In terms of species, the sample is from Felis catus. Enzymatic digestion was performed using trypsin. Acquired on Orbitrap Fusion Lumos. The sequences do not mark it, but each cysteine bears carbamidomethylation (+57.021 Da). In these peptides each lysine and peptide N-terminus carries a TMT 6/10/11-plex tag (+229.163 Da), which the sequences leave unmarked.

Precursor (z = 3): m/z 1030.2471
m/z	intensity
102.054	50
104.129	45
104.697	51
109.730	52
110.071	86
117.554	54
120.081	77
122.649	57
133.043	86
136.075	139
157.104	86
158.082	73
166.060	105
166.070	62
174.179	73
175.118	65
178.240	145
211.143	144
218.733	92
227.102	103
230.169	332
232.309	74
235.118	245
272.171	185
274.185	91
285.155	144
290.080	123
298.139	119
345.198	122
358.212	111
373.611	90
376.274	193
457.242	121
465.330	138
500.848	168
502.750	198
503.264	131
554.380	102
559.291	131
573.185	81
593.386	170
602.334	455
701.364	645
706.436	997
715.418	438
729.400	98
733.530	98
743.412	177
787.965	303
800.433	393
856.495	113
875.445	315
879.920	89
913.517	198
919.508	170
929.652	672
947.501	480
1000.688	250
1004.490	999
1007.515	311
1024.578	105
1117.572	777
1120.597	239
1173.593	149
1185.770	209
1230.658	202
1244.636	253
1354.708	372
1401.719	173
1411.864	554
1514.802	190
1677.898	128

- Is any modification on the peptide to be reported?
  Nope.

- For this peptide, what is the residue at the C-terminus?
  Lysine [K].

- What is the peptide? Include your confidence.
  #1 DGTVLCELINGLYPEGQAPVKK | confident

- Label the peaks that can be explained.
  {"1004.490": "b7", "706.436": "y9^2", "1117.572": "b8", "929.652": "y4", "1411.864": "y9", "602.334": "b4", "715.418": "b5", "230.169": "whole tag", "875.445": "b6", "787.965": "y10^2", "1000.688": "y5", "1185.770": "y7", "1230.658": "b9", "376.274": "y1", "1514.802": "b12", "1401.719": "b11", "593.386": "y7^2", "500.848": "y5^2", "285.155": "int. ING", "136.075": "Y immonium", "465.330": "y4^2", "503.264": "b3", "290.080": "int. CE", "345.198": "b1", "1024.578": "precursor-17^3", "227.102": "int. PE", "733.530": "y2", "133.043": "C(cam) immonium", "102.054": "E immonium"}

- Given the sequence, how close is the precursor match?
  Taking 1030.2488 as the calculated m/z, the error equals -1.7 ppm.

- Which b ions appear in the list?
  b1, b3, b4, b5, b6, b7, b8, b9, b11 and b12.

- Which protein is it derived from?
  Transgelin (TAGLN2, A0ABI7XMM5), residues 126 to 147.